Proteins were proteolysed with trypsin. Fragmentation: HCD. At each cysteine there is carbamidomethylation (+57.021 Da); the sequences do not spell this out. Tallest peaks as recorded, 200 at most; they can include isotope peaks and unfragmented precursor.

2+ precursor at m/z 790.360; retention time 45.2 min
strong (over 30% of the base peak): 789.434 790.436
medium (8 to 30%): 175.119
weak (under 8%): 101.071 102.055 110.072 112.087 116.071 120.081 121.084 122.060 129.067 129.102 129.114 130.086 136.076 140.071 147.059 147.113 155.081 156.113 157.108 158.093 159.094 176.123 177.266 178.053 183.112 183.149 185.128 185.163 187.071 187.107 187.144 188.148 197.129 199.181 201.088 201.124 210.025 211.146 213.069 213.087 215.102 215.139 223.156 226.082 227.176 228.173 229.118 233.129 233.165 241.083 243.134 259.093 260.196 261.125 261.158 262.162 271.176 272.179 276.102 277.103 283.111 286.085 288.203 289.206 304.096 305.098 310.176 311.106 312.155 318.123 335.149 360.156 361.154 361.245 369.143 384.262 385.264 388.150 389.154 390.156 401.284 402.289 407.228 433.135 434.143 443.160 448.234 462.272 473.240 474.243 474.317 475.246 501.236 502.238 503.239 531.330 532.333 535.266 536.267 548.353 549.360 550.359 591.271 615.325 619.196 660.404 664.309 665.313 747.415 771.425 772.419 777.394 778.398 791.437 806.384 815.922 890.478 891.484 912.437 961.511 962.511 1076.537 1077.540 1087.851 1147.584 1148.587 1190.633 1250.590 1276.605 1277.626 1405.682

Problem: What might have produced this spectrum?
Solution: [Carbamyl]-MEEADALIESLCR
Estimated probability: 0.99

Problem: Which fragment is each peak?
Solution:
102.055  immonium E
112.087  immonium R-NH3
129.114  immonium R
147.059  a1
157.108  y1-H2O
158.093  y1-NH3
175.119  y1
176.123  y1 13C
276.102  a2
277.103  a2 13C
286.085  b2-H2O
304.096  b2
305.098  b2 13C
318.123  y2-NH3
335.149  y2
361.154  internal SLC
433.135  b3
448.234  y3
535.266  y4
536.267  y4 13C
619.196  b5
664.309  y5
665.313  y5 13C
777.394  y6
778.398  y6 13C
890.478  y7
891.484  y7 13C
961.511  y8
962.511  y8 13C
1076.537  y9
1077.540  y9 13C
1147.584  y10
1148.587  y10 13C
1276.605  y11
1405.682  y12

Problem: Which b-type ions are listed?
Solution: b2, b3 and b5.